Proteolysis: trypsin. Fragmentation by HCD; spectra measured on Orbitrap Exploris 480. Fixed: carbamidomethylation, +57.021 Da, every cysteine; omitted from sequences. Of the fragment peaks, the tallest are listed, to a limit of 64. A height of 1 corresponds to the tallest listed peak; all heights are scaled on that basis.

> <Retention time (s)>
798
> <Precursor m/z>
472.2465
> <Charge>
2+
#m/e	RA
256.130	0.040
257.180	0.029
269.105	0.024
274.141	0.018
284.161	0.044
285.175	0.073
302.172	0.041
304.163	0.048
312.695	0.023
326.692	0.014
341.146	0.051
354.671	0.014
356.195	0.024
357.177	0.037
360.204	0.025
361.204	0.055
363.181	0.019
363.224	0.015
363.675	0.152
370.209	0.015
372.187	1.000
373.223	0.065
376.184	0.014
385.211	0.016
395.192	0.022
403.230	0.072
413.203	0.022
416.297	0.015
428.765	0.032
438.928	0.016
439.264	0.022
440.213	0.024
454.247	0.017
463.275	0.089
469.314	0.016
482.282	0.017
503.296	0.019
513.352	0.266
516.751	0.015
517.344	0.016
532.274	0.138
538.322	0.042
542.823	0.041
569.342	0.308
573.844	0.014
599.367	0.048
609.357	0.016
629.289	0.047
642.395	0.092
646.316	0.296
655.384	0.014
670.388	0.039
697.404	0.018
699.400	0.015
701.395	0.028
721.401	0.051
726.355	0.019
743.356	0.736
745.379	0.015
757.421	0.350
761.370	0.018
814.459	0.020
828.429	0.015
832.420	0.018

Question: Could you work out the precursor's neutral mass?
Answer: (m/z − 1.00728) × 2 = 942.478 Da.

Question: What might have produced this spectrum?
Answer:
  SLPNEVER [very strong]

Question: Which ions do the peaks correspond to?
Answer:
- 304.16: y2
- 341.15: internal-PNE
- 363.18: y6-H2O 2+
- 363.68: y6-NH3 2+
- 372.19: y6 2+
- 395.19: b4-NH3
- 403.23: y3
- 440.21: internal-PNEV
- 532.27: y4
- 629.29: y5-NH3
- 646.32: y5
Likely also present: SLTEPLKR [z=2] - b3 302.17, y3 416.30, y4 513.35, y5 642.40